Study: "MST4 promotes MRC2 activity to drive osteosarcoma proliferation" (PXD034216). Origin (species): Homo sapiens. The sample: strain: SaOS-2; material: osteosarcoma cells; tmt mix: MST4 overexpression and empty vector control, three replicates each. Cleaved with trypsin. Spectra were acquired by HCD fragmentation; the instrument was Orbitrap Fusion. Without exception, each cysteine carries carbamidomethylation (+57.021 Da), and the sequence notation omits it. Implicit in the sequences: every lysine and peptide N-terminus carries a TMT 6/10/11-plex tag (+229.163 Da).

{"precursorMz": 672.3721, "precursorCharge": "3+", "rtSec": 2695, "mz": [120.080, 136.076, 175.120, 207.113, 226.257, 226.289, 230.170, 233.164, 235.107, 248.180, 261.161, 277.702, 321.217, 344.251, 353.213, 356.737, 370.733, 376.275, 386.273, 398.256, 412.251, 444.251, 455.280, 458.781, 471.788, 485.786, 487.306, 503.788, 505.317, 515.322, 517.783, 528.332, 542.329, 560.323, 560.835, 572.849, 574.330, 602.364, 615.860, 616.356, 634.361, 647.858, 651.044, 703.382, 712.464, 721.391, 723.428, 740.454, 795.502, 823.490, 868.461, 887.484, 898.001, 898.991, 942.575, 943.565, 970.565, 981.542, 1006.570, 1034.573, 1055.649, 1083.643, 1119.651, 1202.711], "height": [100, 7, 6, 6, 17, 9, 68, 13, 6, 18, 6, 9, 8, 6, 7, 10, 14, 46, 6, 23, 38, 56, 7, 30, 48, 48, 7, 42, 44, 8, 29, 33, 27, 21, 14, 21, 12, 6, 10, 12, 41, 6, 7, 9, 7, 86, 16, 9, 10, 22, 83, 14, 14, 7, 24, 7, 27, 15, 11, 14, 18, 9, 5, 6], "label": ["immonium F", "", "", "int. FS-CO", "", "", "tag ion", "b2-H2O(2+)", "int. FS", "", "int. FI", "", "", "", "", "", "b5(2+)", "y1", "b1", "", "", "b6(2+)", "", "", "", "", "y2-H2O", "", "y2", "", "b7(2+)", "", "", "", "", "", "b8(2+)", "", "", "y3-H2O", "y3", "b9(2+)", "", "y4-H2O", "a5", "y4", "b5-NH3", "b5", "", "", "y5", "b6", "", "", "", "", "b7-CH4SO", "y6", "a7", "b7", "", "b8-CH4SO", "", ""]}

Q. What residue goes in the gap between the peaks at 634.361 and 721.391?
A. gap=87.030; residue=serine (S); residue mass=87.032

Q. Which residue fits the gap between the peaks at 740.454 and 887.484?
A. They sit 147.030 apart, and that matches methionine (M) with oxidation (residue mass 147.035).

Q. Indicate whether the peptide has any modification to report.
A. Yes. Present: oxidation on M6.

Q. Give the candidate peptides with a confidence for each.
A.
* RPVSAM(ox)FIFSEEK: confident

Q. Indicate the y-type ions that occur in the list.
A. y1, y2, y3, y4, y5 and y6.

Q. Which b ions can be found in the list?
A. b1, b5, b6, b7, b8 and b9.

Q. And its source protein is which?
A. Nucleolar transcription factor 1 (UBTF, P17480), residues 409 to 421.

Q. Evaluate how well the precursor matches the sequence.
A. Calculated m/z 672.3727 implies an error of -0.9 ppm.